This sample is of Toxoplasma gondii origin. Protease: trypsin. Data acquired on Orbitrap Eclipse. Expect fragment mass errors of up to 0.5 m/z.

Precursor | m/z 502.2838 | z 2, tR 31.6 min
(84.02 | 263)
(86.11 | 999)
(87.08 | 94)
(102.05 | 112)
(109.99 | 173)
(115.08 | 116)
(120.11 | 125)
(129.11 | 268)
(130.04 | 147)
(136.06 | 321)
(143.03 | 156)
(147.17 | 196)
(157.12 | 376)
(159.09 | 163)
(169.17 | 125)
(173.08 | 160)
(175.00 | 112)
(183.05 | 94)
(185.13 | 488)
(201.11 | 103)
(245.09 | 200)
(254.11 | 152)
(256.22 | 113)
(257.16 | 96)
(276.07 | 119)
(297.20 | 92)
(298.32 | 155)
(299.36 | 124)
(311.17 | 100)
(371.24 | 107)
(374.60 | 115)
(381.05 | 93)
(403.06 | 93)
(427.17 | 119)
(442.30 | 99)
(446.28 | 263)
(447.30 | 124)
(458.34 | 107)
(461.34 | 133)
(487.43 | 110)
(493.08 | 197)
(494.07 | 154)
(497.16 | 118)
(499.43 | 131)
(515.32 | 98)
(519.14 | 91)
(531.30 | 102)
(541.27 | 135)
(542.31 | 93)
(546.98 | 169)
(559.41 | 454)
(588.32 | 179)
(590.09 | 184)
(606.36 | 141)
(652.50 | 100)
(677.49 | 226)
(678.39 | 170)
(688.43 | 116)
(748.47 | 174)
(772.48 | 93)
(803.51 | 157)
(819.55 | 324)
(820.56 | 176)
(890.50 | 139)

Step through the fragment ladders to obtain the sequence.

Precursor at m/z 502.2838 and 2+, hence neutral mass 1002.553 Da.

y ions read from the C-terminal end; the starting point is water plus a proton (19.018):
y1 147.17: +128.15 = K/Q
y 606.36: +459.19 = residues left unassigned
y 677.49: +71.13 = A
y 748.47: +70.98 = A
y 819.55: +71.08 = A
y 890.50: +70.95 = A
Mass difference, last y ion to MH+: 113.06 = L/I

b series, N-terminal end first, starting from the mass of a proton (1.007):
b2 185.13: +184.12 = a gap that could be A + L/I, or P + S
b3 256.22: +71.09 = A

Together the steps give LAAAA<459.19>(K/Q), with each open stretch written as its mass. Any L could be I.

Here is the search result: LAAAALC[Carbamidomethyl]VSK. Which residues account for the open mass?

The gap of 459.19 is LC[Carbamidomethyl]VS, calculated 459.215.
Whole peptide: calculated 1002.553 Da, measured 1002.553.

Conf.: 99%
Assignments: y_1-H2O = 129.11, y_1 = 147.17, a_2 = 157.12, b_2 = 185.13, b_3 = 256.22, y_5 = 606.36, y_6 = 677.49, y_7 = 748.47, y_8 = 819.55, y_8 iso1 = 820.56, y_9 = 890.50